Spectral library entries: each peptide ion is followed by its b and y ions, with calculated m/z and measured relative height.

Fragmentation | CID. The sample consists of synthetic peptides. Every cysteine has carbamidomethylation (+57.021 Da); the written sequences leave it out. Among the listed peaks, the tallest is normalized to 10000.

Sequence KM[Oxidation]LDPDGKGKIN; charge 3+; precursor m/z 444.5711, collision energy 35
308.692   2400 [y(6)++];
366.206   100 [y(7)++];
414.732   10000 [y(8)++];
431.261   600 [y(4)];
504.249   5400 [b(4)];
528.788   200 [y(10)++];
543.784   300 [b(10)++];
600.326   300 [b(11)++];
601.301   500 [b(5)];
602.306   1000 [y(11)++];
616.378   300 [y(6)];
716.328   1100 [b(6)]

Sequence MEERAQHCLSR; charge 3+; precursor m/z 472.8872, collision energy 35
175.119   200 [y(1)];
188.121   400 [y(3)++];
261.090   700 [b(2)];
262.151   500 [y(2)];
268.136   200 [y(4)++];
336.666   1801 [y(5)++];
373.169   300 [b(6)++];
375.235   2100 [y(3)];
390.133   300 [b(3)];
436.214   700 [y(7)++];
441.698   2400 [b(7)++];
514.264   1200 [y(8)++];
521.713   900 [b(8)++];
535.266   4800 [y(4)];
546.234   200 [b(4)];
578.786   5200 [y(9)++];
617.271   300 [b(5)];
621.771   200 [b(10)++];
643.307   10000 [y(10)++];
672.325   1200 [y(5)];
745.330   1700 [b(6)];
882.389   300 [b(7)]

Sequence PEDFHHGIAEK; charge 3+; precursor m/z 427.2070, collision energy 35
147.113   1489 [y(1)];
227.103   1702 [b(2)];
276.155   213 [y(2)];
313.632   851 [b(5)++];
327.682   10000 [y(6)++];
342.130   4680 [b(3)];
347.193   1277 [y(3)];
382.162   4255 [b(6)++];
396.212   1064 [y(7)++];
410.672   1277 [b(7)++];
460.277   1064 [y(4)];
467.214   2766 [b(8)++];
469.746   5957 [y(8)++];
489.198   638 [b(4)];
502.733   3403 [b(9)++];
517.298   5107 [y(5)];
527.259   5107 [y(9)++];
567.254   7446 [b(10)++];
591.781   7021 [y(10)++];
626.257   3831 [b(5)];
654.357   1702 [y(6)];
763.316   213 [b(6)]

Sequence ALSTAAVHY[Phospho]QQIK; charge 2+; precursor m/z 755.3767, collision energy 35
260.197   900 [y(2)];
272.160   600 [b(3)];
373.208   1600 [b(4)];
376.208   200 [b(8)++];
388.255   800 [y(3)];
444.245   900 [b(5)];
448.705   700 [y(6)++];
497.723   1600 [b(9)++];
515.282   1300 [b(6)];
516.314   1000 [y(4)];
533.758   1300 [y(8)++];
561.753   600 [b(10)++];
569.276   1801 [y(9)++];
614.351   1899 [b(7)];
619.800   3301 [y(10)++];
625.782   2900 [b(11)++];
663.316   6499 [y(11)++];
682.324   1400 [b(12)++];
719.858   2200 [y(12)++];
759.344   600 [y(5)];
896.403   10000 [y(6)];
994.439   1500 [b(9)];
995.471   5200 [y(7)];
1066.508   5801 [y(8)];
1122.498   1500 [b(10)];
1137.545   1700 [y(9)];
1238.593   700 [y(10)];
1250.557   2200 [b(11)];
1325.625   300 [y(11)];
1363.641   3401 [b(12)]

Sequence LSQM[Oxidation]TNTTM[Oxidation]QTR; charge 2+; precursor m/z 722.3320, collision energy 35
276.167   1842 [y(2)];
329.182   526 [b(3)];
377.182   526 [y(6)++];
404.225   2106 [y(3)];
476.217   1842 [b(4)];
484.727   1053 [y(8)++];
551.261   4211 [y(4)];
558.245   789 [y(9)++];
577.265   2368 [b(5)];
622.274   6841 [y(10)++];
652.308   10000 [y(5)];
665.790   2368 [y(11)++];
691.308   7368 [b(6)];
753.356   6577 [y(6)];
792.356   1053 [b(7)];
867.399   4736 [y(7)];
893.403   789 [b(8)];
968.447   7368 [y(8)];
1040.439   1053 [b(9)];
1115.482   2632 [y(9)];
1168.497   789 [b(10)];
1269.545   2632 [b(11)]

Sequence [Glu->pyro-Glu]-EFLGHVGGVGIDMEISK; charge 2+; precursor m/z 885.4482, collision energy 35
347.229   600 [y(3)];
372.192   300 [b(3)];
468.240   100 [b(10)++];
476.271   500 [y(4)];
566.272   6699 [b(5)];
582.296   100 [b(12)++];
607.312   2700 [y(5)];
647.816   200 [b(13)++];
665.341   4299 [b(6)];
671.345   1300 [y(13)++];
699.856   1200 [y(14)++];
712.337   100 [b(14)++];
722.362   3201 [b(7)];
756.398   900 [y(15)++];
768.879   100 [b(15)++];
779.383   1700 [b(8)];
812.395   300 [b(16)++];
829.932   300 [y(16)++];
835.423   500 [y(7)];
878.452   300 [b(9)];
892.444   1801 [y(8)];
935.473   700 [b(10)];
991.513   700 [y(9)];
1048.557   3101 [b(11)];
1105.556   10000 [y(11)];
1163.584   2300 [b(12)];
1204.624   3701 [y(12)];
1294.625   500 [b(13)];
1341.683   100 [y(13)];
1398.705   100 [y(14)];
1423.667   1400 [b(14)];
1511.789   100 [y(15)];
1536.752   1200 [b(15)];
1623.784   200 [b(16)]

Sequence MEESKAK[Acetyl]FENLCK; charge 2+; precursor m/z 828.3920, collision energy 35
261.090   700 [b(2)];
307.143   1300 [y(2)];
390.133   700 [b(3)];
420.228   700 [y(3)];
423.705   200 [b(7)++];
477.165   800 [b(4)];
490.747   300 [y(7)++];
497.239   200 [b(8)++];
526.266   200 [y(8)++];
534.270   1899 [y(4)];
590.313   400 [y(9)++];
605.260   900 [b(5)];
618.782   200 [b(10)++];
633.829   3301 [y(10)++];
663.313   1899 [y(5)];
675.324   500 [b(11)++];
676.297   1100 [b(6)];
698.350   2800 [y(11)++];
755.339   300 [b(12)++];
762.872   500 [y(12)++];
810.381   10000 [y(6)];
846.403   2100 [b(7)];
980.487   4500 [y(7)];
993.471   1500 [b(8)];
1051.524   7100 [y(8)];
1122.514   1600 [b(9)];
1179.619   800 [y(9)];
1236.557   600 [b(10)];
1266.651   1400 [y(10)];
1349.641   1400 [b(11)];
1395.694   600 [y(11)];
1509.671   1000 [b(12)]

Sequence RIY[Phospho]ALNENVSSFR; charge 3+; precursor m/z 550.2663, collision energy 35
175.119   200 [y(1)];
298.164   200 [y(5)++];
322.187   400 [y(2)];
349.175   400 [b(5)++];
355.185   300 [y(6)++];
406.197   800 [b(6)++];
409.219   1500 [y(3)];
419.706   500 [y(7)++];
470.718   1801 [b(7)++];
476.728   800 [y(8)++];
496.251   7700 [y(4)];
513.222   500 [b(3)];
527.740   3101 [b(8)++];
533.270   900 [y(9)++];
568.788   2100 [y(10)++];
577.274   10000 [b(9)++];
584.259   900 [b(4)];
595.320   1600 [y(5)];
620.790   600 [b(10)++];
664.306   100 [b(11)++];
697.343   1600 [b(5)];
709.363   1500 [y(6)];
737.840   100 [b(12)++];
811.386   800 [b(6)];
838.405   500 [y(7)];
940.429   400 [b(7)];
952.448   200 [y(8)];
1054.472   300 [b(8)]

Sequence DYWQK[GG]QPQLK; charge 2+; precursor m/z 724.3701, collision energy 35
260.197   600 [y(2)];
279.098   200 [b(2)];
307.187   200 [y(5)++];
388.255   200 [y(3)];
418.190   200 [b(5)++];
465.177   1400 [b(3)];
482.220   600 [b(6)++];
485.308   10000 [y(4)];
492.285   400 [y(7)++];
530.746   200 [b(7)++];
585.325   6401 [y(8)++];
593.235   1000 [b(4)];
594.775   1000 [b(8)++];
613.367   2600 [y(5)];
651.317   400 [b(9)++];
666.857   6099 [y(9)++];
835.373   1700 [b(5)];
855.505   3201 [y(6)];
963.432   3301 [b(6)];
983.563   2000 [y(7)];
1060.485   100 [b(7)];
1169.643   200 [y(8)];
1188.543   500 [b(8)];
1301.627   1300 [b(9)]